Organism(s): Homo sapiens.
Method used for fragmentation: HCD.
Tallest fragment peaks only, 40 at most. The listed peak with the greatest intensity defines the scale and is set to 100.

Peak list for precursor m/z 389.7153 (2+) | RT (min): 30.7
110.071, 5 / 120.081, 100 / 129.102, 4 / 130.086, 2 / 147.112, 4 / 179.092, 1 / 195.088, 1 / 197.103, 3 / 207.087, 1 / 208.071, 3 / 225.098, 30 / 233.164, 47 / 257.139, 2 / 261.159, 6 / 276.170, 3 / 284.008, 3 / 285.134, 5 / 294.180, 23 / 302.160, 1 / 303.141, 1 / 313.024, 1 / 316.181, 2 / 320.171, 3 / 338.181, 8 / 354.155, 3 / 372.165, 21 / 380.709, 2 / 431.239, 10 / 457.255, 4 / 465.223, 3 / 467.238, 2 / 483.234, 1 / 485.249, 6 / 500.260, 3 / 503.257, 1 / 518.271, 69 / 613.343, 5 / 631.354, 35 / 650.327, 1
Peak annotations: 110.071 -> immonium H | 120.081 -> immonium F | 129.102 -> y1-H2O | 130.086 -> y1-NH3 | 147.112 -> y1 | 197.103 -> internal SH-CO | 207.087 -> internal SH-H2O | 225.098 -> internal SH | 233.164 -> a2 | 257.139 -> internal HF-CO | 261.159 -> b2 | 276.170 -> y2-H2O | 285.134 -> internal HF | 294.180 -> y2 | 316.181 -> y5++ | 320.171 -> internal LSH-H2O | 338.181 -> internal LSH | 354.155 -> internal SHF-H2O | 372.165 -> internal SHF | 380.709 -> p-H2O++ | 431.239 -> y3 | 457.255 -> a4 | 467.238 -> b4-H2O | 485.249 -> b4 | 500.260 -> y4-H2O | 518.271 -> y4 | 613.343 -> y5-H2O | 631.354 -> y5
Hits:
1) FLSHFK 99%
Modifications: none
Elemental formula: C39H55N9O8
Error: -1.7 ppm
Explained intensity: 95%